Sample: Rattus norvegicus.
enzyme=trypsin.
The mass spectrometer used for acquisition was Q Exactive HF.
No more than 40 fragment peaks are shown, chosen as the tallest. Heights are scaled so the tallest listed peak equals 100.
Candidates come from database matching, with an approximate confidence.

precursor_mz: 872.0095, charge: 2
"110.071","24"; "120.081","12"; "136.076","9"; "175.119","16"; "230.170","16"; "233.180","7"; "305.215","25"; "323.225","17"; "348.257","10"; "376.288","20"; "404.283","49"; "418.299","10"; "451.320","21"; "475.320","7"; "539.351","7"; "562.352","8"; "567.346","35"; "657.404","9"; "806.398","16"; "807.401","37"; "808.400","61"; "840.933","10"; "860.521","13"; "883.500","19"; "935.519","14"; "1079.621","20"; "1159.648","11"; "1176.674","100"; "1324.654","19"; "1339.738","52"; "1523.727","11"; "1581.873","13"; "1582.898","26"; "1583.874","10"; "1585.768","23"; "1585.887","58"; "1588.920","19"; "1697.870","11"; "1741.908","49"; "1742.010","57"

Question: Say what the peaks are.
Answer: 1176.674 -> y10, 1339.738 -> y11, 404.283 -> b1, 567.346 -> b2, 305.215 -> whole tag, 376.288 -> a1, 1079.621 -> y9, 883.500 -> y7, 175.119 -> y1, 860.521 -> b5, 1159.648 -> y10-NH3, 657.404 -> y5, 136.076 -> immonium Y, 539.351 -> a2

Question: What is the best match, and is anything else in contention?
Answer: (tmtpro)-VYPPVPEQLQLR - very strong, 99%

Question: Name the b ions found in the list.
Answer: b1, b2 and b5.

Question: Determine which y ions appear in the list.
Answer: y1, y5, y7, y9, y10 and y11.